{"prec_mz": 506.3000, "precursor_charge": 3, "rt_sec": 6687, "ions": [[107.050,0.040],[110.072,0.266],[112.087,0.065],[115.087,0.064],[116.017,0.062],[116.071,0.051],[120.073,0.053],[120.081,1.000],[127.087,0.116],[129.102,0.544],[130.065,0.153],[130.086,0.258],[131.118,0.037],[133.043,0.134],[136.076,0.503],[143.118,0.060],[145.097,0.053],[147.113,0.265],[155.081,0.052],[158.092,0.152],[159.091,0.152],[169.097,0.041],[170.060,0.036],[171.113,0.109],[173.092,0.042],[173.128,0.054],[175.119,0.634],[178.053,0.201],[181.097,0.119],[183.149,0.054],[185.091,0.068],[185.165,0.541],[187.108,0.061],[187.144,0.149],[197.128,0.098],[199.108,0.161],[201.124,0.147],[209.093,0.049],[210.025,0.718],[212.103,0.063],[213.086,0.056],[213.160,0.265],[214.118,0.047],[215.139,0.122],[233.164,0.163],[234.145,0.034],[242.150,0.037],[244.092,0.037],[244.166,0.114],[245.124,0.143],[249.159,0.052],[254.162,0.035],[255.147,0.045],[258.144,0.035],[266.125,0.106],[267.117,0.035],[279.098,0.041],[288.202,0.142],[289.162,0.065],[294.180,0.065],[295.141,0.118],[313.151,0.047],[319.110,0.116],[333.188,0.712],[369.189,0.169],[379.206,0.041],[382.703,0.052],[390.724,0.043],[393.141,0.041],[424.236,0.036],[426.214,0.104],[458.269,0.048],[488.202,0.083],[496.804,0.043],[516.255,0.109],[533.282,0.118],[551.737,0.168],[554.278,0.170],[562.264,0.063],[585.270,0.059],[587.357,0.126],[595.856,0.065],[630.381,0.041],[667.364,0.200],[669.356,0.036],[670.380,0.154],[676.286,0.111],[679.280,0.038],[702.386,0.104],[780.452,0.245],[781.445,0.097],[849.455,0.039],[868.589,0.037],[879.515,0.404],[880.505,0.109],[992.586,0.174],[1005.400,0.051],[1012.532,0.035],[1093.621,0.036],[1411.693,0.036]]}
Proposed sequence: IVNPTIVLLQHNR (fairly high, 90%)
Calculated monoisotopic mass: 1515.8885 Da; Matched intensity: 25%; Taxon: Homo sapiens; Order not shown by the fragments: I1-V2, P4-T5, Q10-H11
Marked peaks:
* 110.072 = Imm-H
* 112.087 = Imm-R-NH3
* 158.092 = y1-NH3
* 175.119 = y1
* 185.165 = a2
* 213.160 = b2
* 289.162 = y2
* 295.141 = internal NPT-H2O
* 313.151 = internal NPT
* 379.206 = internal LQH
* 390.724 = y6++
* 496.804 = y8++
* 554.278 = y4
* 595.856 = y10++
* 667.364 = y5
* 780.452 = y6
* 879.515 = y7

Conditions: This sample is of Homo sapiens origin. The sample: material: saphenous vein tissue; clinical group: normal saphenous vein; extract: 4 M guanidine hydrochloride extract. Fragmentation was done with HCD.